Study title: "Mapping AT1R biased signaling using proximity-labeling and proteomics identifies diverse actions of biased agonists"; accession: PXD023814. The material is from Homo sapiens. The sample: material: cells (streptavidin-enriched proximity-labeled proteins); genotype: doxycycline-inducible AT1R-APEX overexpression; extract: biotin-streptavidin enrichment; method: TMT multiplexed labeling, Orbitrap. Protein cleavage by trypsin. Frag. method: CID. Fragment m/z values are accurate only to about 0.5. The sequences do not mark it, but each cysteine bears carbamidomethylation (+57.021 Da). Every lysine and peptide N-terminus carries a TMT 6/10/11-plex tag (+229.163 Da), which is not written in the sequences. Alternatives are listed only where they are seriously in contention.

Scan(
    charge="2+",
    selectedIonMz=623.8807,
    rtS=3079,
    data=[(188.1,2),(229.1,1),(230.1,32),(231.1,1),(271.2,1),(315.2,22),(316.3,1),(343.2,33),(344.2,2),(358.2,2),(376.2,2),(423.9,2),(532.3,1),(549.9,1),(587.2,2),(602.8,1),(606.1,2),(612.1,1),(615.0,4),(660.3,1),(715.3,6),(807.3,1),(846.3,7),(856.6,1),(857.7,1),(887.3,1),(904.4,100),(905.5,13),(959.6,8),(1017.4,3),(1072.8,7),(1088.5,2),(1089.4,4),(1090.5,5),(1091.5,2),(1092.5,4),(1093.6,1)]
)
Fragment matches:
- y(7)+, 904.4
- b(1)+, 343.2
- a(1)+, 315.2
- y(7)+ isotope, 905.5
- b(6)+, 959.6
- b(7)+, 1072.8
- b(5)+, 846.3
- b(4)+, 715.3
- precursor-H2O++, 615.0
Rank 1: IPFQMLLR (0.99)
Elemental formula: C56[13C]4H100N13[15N]O12S
Mass error: -0.2 ppm
Cleavages seen: 5 of 7
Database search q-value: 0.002
From protein: Pyruvate carboxylase, mitochondrial (PC, P11498)
Protein positions: 637-644
Cleavage: one end was not made by the enzyme